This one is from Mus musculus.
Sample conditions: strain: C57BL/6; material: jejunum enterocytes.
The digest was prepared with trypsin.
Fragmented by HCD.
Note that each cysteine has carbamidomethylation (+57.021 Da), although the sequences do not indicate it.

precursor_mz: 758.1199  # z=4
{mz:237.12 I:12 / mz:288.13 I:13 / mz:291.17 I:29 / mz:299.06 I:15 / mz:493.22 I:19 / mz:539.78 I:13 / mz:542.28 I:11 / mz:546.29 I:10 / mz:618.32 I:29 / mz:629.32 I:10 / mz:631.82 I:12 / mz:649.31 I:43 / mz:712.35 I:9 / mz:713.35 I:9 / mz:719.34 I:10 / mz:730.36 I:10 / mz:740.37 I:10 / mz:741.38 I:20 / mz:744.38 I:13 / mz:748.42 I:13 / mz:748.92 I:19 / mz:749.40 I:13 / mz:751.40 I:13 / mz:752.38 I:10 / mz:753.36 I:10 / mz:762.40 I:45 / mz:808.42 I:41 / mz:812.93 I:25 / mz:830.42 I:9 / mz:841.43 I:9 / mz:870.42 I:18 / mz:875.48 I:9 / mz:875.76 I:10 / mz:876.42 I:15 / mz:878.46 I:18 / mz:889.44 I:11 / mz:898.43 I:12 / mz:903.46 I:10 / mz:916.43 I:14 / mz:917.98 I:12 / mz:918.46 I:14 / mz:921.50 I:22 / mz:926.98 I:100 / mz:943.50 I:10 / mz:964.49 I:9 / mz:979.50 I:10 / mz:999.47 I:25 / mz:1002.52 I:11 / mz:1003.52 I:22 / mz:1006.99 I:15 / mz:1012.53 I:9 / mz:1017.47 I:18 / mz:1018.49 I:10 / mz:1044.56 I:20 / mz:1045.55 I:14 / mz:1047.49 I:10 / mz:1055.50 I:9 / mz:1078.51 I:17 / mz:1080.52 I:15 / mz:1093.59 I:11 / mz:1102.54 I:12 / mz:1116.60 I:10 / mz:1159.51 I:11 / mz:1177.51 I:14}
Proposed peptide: GTFVHSTWTCPMEVLRDHLLGVSDSGK
Match confidence: firm
Other possibilities: none close
PTMs: only the fixed ones; Elemental formula: C132H205N37O41S2; Calculated mass: 3028.4535 Da; Explained intensity: 53%; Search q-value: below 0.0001; Measured neutral mass: 3028.450 Da
Ions assigned:
- 288.13: b3-H2O
- 291.17: y3
- 493.22: y5
- 542.28: b5
- 618.32: y17 3+
- 649.31: y7
- 712.35: b7-H2O
- 730.36: b7
- 744.38: y8-H2O
- 748.42: y14 2+
- 748.92: y14 2+ 13C
- 762.40: y8
- 812.93: y15 2+
- 875.48: y9
- 875.76: y23 3+
- 878.46: y16 2+
- 898.43: b8-H2O
- 916.43: b8
- 917.98: y17-H2O 2+
- 918.46: y17-NH3 2+
- 926.98: y17 2+
- 999.47: b9-H2O
- 1006.99: y18 2+
- 1012.53: y10
- 1017.47: b9
- 1159.51: b10-H2O
- 1177.51: b10